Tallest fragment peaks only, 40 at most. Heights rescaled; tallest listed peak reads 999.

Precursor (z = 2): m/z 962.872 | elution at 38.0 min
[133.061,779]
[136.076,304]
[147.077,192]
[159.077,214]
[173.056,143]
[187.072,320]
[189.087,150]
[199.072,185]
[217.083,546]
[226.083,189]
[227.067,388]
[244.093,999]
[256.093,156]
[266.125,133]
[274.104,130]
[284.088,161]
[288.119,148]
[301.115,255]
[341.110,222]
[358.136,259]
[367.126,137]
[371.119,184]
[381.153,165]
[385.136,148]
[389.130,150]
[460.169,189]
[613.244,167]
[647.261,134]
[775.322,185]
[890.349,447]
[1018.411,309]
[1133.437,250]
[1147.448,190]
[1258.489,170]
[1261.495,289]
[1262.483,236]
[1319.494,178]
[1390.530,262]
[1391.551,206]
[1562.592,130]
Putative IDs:
  DQGGYTMHQDQEGDTDAG, 99%
PTMs: none; Molecular formula: C75H109N23O35S; Cleavages seen: 10 of 17; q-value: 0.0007; From protein: Microtubule-associated protein tau (MAPT, P10636); Measured neutral mass: 1923.729 Da; Residues whose order the peaks leave open: D1-Q2, Y5-H8, G13-D14, T15-D16, A17-G18
Peaks accounted for:
[133.061,779] (unknown)
[136.076,304] (immonium Y)
[147.077,192] (y2)
[159.077,214] (int(EG-CO))
[173.056,143] (int(GD))
[187.072,320] (int(EG))
[189.087,150] (int(DT-CO))
[199.072,185] (int(DT-H2O))
[217.083,546] (int(DT))
[226.083,189] (b2-H2O)
[227.067,388] (b2-NH3)
[244.093,999] (b2)
[256.093,156] (int(GDT-H2O))
[266.125,133] (int(HQ))
[274.104,130] (int(GDT))
[284.088,161] (b3-NH3)
[288.119,148] (int(TDA))
[301.115,255] (b3)
[341.110,222] (b4-NH3)
[358.136,259] (b4)
[367.126,137] (unknown)
[371.119,184] (unknown)
[381.153,165] (int(HQD))
[385.136,148] (unknown)
[389.130,150] (int(GDTD))
[460.169,189] (y5-H2O)
[613.244,167] (unknown)
[647.261,134] (unknown)
[775.322,185] (unknown)
[890.349,447] (b8)
[1018.411,309] (b9)
[1133.437,250] (b10)
[1147.448,190] (unknown)
[1258.489,170] (unknown)
[1261.495,289] (b11)
[1262.483,236] (unknown)
[1319.494,178] (unknown)
[1390.530,262] (b12)
[1391.551,206] (unknown)
[1562.592,130] (b14)

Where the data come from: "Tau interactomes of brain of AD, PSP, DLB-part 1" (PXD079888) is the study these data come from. Sample from Homo sapiens. The sample: material: postmortem brain; clinical group: dementia with Lewy bodies; treatment: pull-down with T18 anti-misfolded tau antibody. Digestion was done with trypsin. Precursors were fragmented using HCD; instrument: Q Exactive.